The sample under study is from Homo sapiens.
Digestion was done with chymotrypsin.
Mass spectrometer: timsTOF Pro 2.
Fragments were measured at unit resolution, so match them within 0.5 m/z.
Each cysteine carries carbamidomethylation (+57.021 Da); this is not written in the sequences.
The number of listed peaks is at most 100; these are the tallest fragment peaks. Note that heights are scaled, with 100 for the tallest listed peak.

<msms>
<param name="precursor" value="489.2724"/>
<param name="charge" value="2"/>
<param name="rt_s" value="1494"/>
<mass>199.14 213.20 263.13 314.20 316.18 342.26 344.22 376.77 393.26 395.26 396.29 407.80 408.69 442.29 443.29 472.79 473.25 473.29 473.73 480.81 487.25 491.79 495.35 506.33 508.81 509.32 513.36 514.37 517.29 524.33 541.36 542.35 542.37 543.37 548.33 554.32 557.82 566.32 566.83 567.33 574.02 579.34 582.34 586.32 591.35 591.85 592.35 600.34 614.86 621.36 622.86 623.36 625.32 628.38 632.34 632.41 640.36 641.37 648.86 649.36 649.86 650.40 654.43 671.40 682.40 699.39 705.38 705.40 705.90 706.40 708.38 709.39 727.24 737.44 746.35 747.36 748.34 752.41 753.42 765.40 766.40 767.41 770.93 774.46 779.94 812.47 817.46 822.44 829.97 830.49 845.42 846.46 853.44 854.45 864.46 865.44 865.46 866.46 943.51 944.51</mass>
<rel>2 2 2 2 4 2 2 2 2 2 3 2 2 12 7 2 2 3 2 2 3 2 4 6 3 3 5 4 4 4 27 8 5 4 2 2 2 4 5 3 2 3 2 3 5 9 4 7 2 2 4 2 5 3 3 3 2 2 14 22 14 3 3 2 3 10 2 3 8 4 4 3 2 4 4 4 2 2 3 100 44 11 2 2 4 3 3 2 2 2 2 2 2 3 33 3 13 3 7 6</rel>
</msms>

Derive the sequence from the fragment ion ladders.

Neutral precursor mass: 976.530 Da, from m/z 489.2724 at charge 2+.

y ladder as read from the C-terminus, with water plus a proton (19.018) as the base:
y ion 506.33: +487.31 = unidentified residues
y ion 621.36: +115.03 = D
y ion 708.38: +87.02 = S
y ion 765.40: +57.02 = G
y ion 864.46: +99.06 = V
How far from the last y ion to MH+? 113.08 = L/I

Reading the b ions from the N-terminus, with a proton (1.007) as the start:
b2 213.20: +212.19 = possibly D + P, or L/I + V (order not shown)
b ion 628.38: +415.18 = unidentified residues
b ion 699.39: +71.01 = A
b ion 812.47: +113.08 = L/I
Remaining mass between the last b ion and MH+ - H2O: 147.06 = F

Joining the ladders at b 628.38 and y 506.33: 156.17 = R

Record: peptide IVGSDRAIF, matched; mass 976.534 Da, calculated. Note that the steps do not separate L from I.

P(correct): 99%
Ion assignments:
y4	506.33
y5	621.36
y6	708.38
y7	765.40
y8	864.46
b2	213.20
b6	628.38
b7	699.39
b8	812.47
b7-NH3	682.40
y7 M+1	766.40
y8 M+1	865.44